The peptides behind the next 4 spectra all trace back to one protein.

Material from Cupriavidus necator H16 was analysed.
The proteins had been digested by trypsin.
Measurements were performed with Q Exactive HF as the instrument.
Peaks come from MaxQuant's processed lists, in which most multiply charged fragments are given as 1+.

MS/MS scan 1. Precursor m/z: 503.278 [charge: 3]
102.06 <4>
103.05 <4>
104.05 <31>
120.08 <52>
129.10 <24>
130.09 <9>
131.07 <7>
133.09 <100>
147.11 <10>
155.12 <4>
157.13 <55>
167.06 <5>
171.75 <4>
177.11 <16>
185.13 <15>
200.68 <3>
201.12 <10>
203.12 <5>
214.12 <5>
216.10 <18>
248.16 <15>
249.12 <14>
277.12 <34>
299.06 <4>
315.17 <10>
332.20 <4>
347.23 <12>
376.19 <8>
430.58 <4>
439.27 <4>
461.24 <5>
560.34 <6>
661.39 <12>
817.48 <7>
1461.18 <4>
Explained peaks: y1 (147.11), y2 (248.16), y3 (347.23), y5 (560.34), y6 (661.39), y8 (817.48), b2 (185.13), b3 (332.20), b4 (461.24), y1-H2O (129.10), y1-NH3 (130.09), a2 (157.13), internal VT (201.12), internal NV (214.12), internal TN (216.10), internal FE-CO (249.12), internal FE (277.12), internal VTN (315.17), internal FEV (376.19), Imm-E (102.06), Imm-M (104.05), Imm-F (120.08)
Proposed peptides:
- AIFEVMGVTNVVTK, 0.99

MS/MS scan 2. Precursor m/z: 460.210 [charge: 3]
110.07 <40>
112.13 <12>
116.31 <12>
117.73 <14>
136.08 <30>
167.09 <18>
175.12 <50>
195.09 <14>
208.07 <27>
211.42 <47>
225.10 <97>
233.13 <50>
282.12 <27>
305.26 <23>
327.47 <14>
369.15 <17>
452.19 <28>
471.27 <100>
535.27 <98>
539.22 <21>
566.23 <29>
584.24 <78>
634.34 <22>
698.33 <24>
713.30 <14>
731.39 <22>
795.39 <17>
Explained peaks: y1 (175.12), y4 (535.27), y5 (698.33), y6 (795.39), b2 (225.10), b3 (282.12), b4 (369.15), b6 (584.24), y4-CH4SO (471.27), y5-CH4SO (634.34), y6-CH4SO (731.39), b5-H2O (452.19), b6-H2O (566.23), internal HG-CO (167.09), internal HG (195.09), Imm-H (110.07), Imm-Y (136.08)
Proposed peptides:
- SHGSTNPYNM[+15.9949]VR, 0.99

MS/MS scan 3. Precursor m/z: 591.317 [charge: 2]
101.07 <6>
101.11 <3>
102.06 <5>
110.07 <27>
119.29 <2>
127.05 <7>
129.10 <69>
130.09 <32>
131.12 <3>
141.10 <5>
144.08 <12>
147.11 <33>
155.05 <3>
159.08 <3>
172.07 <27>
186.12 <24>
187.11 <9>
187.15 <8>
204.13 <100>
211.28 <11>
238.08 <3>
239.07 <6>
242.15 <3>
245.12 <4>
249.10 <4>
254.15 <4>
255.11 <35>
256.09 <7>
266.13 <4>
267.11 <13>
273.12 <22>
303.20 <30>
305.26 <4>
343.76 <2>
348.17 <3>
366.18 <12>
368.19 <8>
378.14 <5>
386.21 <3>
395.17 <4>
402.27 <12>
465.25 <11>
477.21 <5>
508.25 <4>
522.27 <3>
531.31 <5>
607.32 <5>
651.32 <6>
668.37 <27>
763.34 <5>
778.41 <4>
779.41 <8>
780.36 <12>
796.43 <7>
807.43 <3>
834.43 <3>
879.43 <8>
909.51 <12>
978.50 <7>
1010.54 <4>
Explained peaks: y1 (147.11), y2 (204.13), y3 (303.20), y4 (402.27), y5 (531.31), y6 (668.37), y7 (796.43), y8 (909.51), b2 (172.07), b3 (273.12), b4 (386.21), b6 (651.32), b7 (780.36), b8 (879.43), b9 (978.50), y1-H2O (129.10), y1-NH3 (130.09), y2-H2O (186.12), y2-NH3 (187.11), y7-NH3 (779.41), b2-NH3 (155.05), b3-H2O (255.11), b3-NH3 (256.09), b4-H2O (368.19), b7-NH3 (763.34), a2 (144.08), a3 (245.12), internal GT (159.08), internal LQ (242.15), internal HE-H2O (249.10), internal QH (266.13), internal HE (267.11), internal HEV-H2O (348.17), internal HEV (366.18), internal QHE (395.17), internal HEVV (465.25), internal LQHE (508.25), Imm-Q (101.07), Imm-K (101.11), Imm-E (102.06), Imm-H (110.07)
Proposed peptides:
- NGTLQHEVVGK, 0.99

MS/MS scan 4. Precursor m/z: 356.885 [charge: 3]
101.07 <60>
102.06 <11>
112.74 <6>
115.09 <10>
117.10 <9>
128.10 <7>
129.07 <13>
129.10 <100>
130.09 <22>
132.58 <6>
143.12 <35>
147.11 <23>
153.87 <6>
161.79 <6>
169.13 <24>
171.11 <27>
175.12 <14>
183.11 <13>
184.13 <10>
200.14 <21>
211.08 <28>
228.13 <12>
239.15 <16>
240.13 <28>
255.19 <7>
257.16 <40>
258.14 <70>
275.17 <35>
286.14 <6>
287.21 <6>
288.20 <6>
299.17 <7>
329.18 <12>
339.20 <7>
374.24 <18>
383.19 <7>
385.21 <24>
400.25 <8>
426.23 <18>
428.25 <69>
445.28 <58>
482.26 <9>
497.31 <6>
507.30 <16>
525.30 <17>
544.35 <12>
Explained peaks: y1 (147.11), y2 (275.17), y3 (374.24), y4 (445.28), y5 (544.35), b2 (200.14), b3 (329.18), b4 (428.25), b5 (525.30), y1-H2O (129.10), y1-NH3 (130.09), y2-H2O (257.16), y2-NH3 (258.14), b2-NH3 (183.11), b5-H2O (507.30), b7-H2O 2+ (339.20), a4 (400.25), a5 (497.31), internal VA-CO (143.12), internal VA (171.11), internal VQ (228.13), internal AVQ (299.17), Imm-Q (101.07), Imm-E (102.06)
Proposed peptides:
- AKEVPVAVQK, 0.99

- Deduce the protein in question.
  Small ribosomal subunit protein uS5 (rpsE, Q0K636).

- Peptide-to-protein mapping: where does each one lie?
  AKEVPVAVQK (59-68), NGTLQHEVVGK (84-94), AIFEVMGVTNVVTK (119-132), SHGSTNPYNMVR (133-144).

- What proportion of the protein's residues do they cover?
  In residues: 47 of 172, or 27%.